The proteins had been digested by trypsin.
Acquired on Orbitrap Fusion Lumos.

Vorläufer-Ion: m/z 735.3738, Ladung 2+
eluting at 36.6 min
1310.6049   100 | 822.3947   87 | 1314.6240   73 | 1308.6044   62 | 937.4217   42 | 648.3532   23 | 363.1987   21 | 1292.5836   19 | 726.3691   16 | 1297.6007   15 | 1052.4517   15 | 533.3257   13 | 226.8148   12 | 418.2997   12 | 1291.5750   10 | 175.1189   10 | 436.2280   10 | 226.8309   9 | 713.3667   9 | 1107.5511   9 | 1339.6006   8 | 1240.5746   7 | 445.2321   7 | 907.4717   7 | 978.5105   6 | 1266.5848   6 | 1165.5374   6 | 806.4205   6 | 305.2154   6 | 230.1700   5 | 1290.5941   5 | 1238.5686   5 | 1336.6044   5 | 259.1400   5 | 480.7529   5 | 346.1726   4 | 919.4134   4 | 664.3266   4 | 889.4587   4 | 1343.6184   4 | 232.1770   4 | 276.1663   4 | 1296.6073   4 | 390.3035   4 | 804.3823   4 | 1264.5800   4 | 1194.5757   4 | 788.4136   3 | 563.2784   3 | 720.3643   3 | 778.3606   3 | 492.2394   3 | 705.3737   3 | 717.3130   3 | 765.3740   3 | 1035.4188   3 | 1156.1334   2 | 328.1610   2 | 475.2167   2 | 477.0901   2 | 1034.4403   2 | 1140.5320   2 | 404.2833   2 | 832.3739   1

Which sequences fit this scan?
(+304.21)-LDDGTTAESTR (very strong, 99%)

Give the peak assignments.
  175.1189 y1
  259.1400 y2-NH3
  276.1663 y2
  305.2154 intact tag
  346.1726 y3-NH3
  363.1987 y3
  390.3035 a1
  418.2997 b1
  475.2167 y4-NH3
  492.2394 y4
  533.3257 b2
  563.2784 y5
  648.3532 b3
  664.3266 y6
  705.3737 b4
  726.3691 prec-H2O++
  765.3740 y7
  788.4136 b5-H2O
  804.3823 y8-H2O
  806.4205 b5
  822.3947 y8
  889.4587 b6-H2O
  907.4717 b6
  919.4134 y9-H2O
  937.4217 y9
  978.5105 b7
  1034.4403 y10-H2O
  1035.4188 y10-NH3
  1052.4517 y10
  1107.5511 b8
  1194.5757 b9

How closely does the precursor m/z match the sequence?
Theory gives m/z 735.3738; the error is then 0.0 ppm.

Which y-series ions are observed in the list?
y1, y2, y3, y4, y5, y6, y7, y8, y9 and y10.

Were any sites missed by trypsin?
No missed cleavages.

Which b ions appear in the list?
b1, b2, b3, b4, b5, b6, b7, b8 and b9.